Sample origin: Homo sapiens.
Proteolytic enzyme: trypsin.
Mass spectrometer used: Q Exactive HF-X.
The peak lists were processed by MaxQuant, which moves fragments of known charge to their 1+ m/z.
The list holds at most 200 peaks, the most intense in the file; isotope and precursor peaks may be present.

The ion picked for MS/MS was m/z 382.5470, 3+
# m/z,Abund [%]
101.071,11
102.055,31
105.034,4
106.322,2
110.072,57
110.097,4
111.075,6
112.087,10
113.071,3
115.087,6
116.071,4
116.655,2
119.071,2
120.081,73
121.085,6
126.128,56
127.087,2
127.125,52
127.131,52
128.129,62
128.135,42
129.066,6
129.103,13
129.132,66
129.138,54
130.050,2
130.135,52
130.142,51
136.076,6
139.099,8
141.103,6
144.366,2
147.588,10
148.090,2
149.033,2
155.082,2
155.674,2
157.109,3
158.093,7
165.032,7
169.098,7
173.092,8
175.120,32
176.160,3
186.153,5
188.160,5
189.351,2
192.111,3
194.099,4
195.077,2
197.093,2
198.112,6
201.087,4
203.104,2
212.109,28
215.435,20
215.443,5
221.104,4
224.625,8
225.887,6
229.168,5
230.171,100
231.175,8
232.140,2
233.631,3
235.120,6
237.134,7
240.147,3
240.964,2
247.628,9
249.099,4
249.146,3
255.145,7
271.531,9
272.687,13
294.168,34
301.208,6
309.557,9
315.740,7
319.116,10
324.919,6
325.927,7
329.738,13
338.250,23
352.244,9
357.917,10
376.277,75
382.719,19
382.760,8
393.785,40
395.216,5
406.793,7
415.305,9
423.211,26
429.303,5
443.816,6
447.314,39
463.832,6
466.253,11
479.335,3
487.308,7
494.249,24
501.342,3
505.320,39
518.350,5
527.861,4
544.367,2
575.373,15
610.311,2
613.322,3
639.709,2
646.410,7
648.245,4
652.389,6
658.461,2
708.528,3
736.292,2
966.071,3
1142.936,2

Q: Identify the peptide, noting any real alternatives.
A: RHEAFEK[TMT6plex], 0.90

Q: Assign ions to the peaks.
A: 102.055 is immonium E; 110.072 is immonium H; 111.075 is immonium H+i; 112.087 is immonium R-NH3; 120.081 is immonium F; 121.085 is immonium F+i; 126.128 is reporter; 127.125 is reporter; 127.131 is reporter; 128.129 is reporter; 128.135 is reporter; 129.132 is reporter; 129.138 is reporter; 130.135 is reporter; 130.142 is reporter; 147.588 is b_2^2; 148.090 is b_2^2+i; 203.104 is b_3-H2O^2; 212.109 is b_3^2; 230.171 is tag ion; 231.175 is tag ion+i; 247.628 is b_4^2; 294.168 is b_2; 376.277 is y_1; 395.216 is a_3; 423.211 is b_3; 466.253 is a_4; 487.308 is y_2-H2O; 494.249 is b_4; 505.320 is y_2; 652.389 is y_3